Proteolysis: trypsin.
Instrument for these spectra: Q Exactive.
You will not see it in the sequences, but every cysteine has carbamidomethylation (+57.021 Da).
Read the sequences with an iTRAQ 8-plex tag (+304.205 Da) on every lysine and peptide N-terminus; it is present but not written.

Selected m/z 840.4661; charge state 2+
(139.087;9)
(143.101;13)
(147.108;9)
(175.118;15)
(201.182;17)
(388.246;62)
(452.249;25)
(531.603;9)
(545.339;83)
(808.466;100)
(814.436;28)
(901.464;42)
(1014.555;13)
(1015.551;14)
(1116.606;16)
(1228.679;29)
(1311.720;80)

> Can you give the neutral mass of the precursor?
1678.918 Da, found by subtracting 1.00728 from the m/z and multiplying the difference by 2.

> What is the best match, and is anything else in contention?
M(ox)LTLSGPDSIIGR, firm, 99%

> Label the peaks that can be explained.
808.466 [precursor-CH4SO++], 545.339 [y5], 901.464 [y9], 1228.679 [y12], 814.436 [y8], 452.249 [b1], 175.118 [y1], 1015.551 [y10 isotope], 1014.555 [y10]